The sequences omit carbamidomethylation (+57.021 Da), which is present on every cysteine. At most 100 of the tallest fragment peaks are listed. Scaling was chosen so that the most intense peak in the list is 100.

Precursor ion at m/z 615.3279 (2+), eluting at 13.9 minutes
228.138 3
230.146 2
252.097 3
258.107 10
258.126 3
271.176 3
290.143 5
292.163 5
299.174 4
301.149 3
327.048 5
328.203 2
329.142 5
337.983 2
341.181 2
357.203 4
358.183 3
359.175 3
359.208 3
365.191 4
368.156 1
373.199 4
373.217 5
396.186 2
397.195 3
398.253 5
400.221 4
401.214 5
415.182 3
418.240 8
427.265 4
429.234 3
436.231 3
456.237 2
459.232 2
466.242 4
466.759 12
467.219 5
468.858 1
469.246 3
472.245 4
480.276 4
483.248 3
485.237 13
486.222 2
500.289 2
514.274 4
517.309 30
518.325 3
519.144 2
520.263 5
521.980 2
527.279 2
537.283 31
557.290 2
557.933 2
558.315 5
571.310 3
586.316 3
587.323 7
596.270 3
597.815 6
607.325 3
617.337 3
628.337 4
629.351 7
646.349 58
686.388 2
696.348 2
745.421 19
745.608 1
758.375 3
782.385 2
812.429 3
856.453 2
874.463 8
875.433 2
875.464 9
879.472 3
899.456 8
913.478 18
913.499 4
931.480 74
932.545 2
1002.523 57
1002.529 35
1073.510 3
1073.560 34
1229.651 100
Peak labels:
  290.143 y_2 +DR
  418.240 y_3 +K
  517.309 y_4 +V
  646.349 y_5 +E
  745.421 y_6 +V
  373.217 y_6++
  874.463 y_7 +E
  931.480 y_8 +G
  466.242 y_8++
  1002.523 y_9 +A
  1073.560 y_10 +A
  537.283 y_10++
  228.138 b_3 +GVA
  299.174 b_4 +A
  485.237 b_6 +GE
  812.429 b_9 +VEV
  401.214 y_3-NH3
  500.289 y_4-NH3
  628.337 y_5-H2O
  856.453 y_7-H2O
  913.478 y_8-H2O
  467.219 b_6-H2O
  271.176 a_4
  1229.651 precursor
  258.107 internal AGE
  415.182 internal GEVE
  875.464 y_7 isotope
Top hit: GVAAGEVEVKDR
Confidence in the match: secure, 99%
Runners-up: none close
PTMs: none | Chemical formula: C51H88N16O19 | Monoisotopic mass: 1228.6412 Da | Precursor mass error: +0.1 ppm | Explained intensity: 68% | Species: Brucella abortus

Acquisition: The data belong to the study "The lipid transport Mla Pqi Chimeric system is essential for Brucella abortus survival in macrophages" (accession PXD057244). The biological material was derived from Brucella abortus. The sample: material: cell lysate; extract: Strep-tag affinity pull-down of MpcA (MagStrep XT beads). Protein cleavage by trypsin. Spectra were acquired on timsTOF Pro.